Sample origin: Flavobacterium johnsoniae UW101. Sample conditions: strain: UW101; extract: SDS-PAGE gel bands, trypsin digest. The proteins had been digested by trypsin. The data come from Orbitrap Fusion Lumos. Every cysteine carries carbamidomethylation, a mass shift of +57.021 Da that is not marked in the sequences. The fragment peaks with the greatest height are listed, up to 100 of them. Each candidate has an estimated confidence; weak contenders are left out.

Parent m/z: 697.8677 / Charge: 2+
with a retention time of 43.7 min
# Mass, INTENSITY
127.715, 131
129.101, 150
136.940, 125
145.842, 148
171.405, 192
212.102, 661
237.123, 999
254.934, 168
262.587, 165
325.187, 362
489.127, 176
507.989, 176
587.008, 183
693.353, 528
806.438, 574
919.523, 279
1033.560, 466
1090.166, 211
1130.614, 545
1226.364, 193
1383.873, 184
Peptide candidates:
1) TYPNILNFEGVK | highly likely
Theoretical neutral mass: 1393.7242 Da
Matched intensity: 69%
Cleavages seen: 5 of 11
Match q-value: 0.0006
Source protein: Candidate alpha-glycosidase Glycoside hydrolase family 97 (Fjoh_4959, A5FA11)
Residues: 453-464
Protein's organism: Flavobacterium johnsoniae
Stretches of unproven order: T1-Y2, N7-K12
Assignments: 237.12 = a2, 212.10 = internal PN, 806.44 = y7, 1130.61 = y10, 693.35 = y6, 1033.56 = y9, 325.19 = internal PNI, 919.52 = y8, 129.10 = y1-H2O